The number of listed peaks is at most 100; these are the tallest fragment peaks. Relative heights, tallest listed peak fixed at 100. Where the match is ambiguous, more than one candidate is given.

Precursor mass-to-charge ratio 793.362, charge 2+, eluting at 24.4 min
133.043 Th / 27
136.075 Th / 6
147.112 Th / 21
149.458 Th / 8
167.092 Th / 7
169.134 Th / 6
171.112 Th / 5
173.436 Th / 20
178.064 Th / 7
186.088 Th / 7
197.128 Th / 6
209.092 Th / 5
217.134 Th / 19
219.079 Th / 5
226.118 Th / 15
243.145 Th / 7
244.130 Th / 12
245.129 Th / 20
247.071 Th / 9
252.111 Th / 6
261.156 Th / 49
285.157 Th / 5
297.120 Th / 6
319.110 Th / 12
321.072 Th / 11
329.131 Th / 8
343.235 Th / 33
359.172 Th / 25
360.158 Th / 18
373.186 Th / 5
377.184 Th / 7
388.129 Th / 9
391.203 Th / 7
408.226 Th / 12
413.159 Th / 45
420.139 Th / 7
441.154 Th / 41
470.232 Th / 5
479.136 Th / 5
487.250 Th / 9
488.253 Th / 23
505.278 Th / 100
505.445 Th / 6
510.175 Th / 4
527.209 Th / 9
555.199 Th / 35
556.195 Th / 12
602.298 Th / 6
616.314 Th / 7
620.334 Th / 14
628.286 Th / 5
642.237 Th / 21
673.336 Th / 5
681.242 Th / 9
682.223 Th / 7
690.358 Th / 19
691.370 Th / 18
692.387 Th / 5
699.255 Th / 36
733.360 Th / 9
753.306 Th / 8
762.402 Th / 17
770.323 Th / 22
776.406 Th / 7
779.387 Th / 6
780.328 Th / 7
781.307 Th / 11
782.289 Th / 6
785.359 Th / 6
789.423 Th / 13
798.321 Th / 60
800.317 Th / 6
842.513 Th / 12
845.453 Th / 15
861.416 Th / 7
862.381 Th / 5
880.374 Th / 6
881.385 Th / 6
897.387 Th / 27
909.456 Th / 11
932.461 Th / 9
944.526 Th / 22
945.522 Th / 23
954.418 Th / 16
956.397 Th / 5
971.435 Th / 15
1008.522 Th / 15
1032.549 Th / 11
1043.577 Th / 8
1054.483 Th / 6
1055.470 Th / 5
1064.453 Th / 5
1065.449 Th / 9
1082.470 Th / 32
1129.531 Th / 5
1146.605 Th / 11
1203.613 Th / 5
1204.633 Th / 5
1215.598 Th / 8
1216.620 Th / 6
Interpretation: SAC[Carbamidomethyl]C[Carbamidomethyl]VVM[Oxidation]AAGGYPVK, 0.90
Elemental formula: C66H108N18O21S3
Monoisotopic mass: 1584.7099 Da
Matched intensity: 15%
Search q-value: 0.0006
Neutral mass: 1584.709 Da
Stretches of unproven order: S1-C3, G10-Y12, P13-V14
Peak labels:
- 133.043: imm(C(cam))
- 136.075: imm(Y)
- 147.112: y1
- 319.110: b3
- 343.235: y3
- 479.136: b4
- 620.334: y6
- 691.370: y7
- 762.402: y8
- 845.453: y9-CH4SO
- 909.456: y9
- 1008.522: y10
- 1203.613: y12-CH4SO

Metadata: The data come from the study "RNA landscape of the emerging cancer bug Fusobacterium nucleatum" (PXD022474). The biological source of the sample is Fusobacterium nucleatum subsp. nucleatum ATCC 23726. Conditions of this sample: strain: ATCC 23726. Protease used: trypsin. Fragmentation: HCD; instrument: Orbitrap Fusion.